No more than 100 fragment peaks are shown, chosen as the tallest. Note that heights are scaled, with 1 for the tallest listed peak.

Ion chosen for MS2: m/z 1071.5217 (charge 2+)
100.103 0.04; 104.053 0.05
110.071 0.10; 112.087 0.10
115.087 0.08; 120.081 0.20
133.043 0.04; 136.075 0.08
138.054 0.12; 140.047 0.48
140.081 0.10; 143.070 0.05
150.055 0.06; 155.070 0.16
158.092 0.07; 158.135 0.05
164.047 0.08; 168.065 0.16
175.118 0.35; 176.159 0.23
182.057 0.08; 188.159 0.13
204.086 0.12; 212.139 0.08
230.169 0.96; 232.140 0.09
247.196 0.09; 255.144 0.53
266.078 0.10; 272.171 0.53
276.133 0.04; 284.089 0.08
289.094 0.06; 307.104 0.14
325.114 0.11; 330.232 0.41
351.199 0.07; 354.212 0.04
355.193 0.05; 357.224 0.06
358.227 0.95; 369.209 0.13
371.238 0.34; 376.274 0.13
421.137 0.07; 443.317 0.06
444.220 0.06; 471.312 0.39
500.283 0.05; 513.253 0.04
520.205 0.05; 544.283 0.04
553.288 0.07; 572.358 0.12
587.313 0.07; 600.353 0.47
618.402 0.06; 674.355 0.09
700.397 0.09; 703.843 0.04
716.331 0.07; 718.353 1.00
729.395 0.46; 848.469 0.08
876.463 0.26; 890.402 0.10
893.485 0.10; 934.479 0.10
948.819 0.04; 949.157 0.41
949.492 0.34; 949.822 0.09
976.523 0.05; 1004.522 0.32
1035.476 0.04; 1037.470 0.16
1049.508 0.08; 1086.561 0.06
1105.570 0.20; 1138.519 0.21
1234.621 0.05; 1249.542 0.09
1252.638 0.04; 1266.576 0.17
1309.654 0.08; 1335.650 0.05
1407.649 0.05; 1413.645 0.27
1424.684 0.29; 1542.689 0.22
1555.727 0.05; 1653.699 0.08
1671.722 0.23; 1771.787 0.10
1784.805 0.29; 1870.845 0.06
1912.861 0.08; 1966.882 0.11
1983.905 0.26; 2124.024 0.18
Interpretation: (tmt)-QLEEFQTFGDMSEVPR [0.99]
Molecular formula: C91[13C]4H145N22[15N]O31S | Calculated mass: 2141.0302 Da | Precursor error: -0.6 ppm | Intensity explained: 63% | Backbone bonds with an ion: 15 of 15 | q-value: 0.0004 | Protein match: Dynein axonemal heavy chain 7 (NEMVEDRAFT_v1g161999, A7RRR2) | Position in protein: 621-636 | Species: Nematostella vectensis
Interpreted peaks: 175.118 is y1; 272.171 is y2; 371.238 is y3; 500.283 is y4; 587.313 is y5; 718.353 is y6; 890.402 is y8; 1037.470 is y9; 1138.519 is y10; 1266.576 is y11; 1413.645 is y12; 1542.689 is y13; 1671.722 is y14; 1784.805 is y15; 358.227 is b1; 471.312 is b2; 600.353 is b3; 729.395 is b4; 876.463 is b5; 1004.522 is b6; 1105.570 is b7; 1252.638 is b8; 1309.654 is b9; 1424.684 is b10; 1555.727 is b11; 1771.787 is b13; 158.092 is y1-NH3; 255.144 is y2-NH3; 354.212 is y3-NH3; 1249.542 is y11-NH3; 1234.621 is b8-H2O; 1407.649 is b10-NH3; 330.232 is a1; 443.317 is a2; 572.358 is a3; 848.469 is a5; 976.523 is a6; 276.133 is FQ internal; 104.053 is Imm-M; 112.087 is Imm-R-NH3; 120.081 is Imm-F; 230.169 is whole tag

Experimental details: Organism(s): Nematostella vectensis. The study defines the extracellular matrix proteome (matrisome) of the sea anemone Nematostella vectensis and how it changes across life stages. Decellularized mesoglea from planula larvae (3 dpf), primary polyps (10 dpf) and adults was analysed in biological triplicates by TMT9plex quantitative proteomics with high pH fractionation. Experimental condition: material: decellularized mesoglea (extracellular matrix). The peptides come from proteins digested with trypsin. Mass spectrometer: Q Exactive.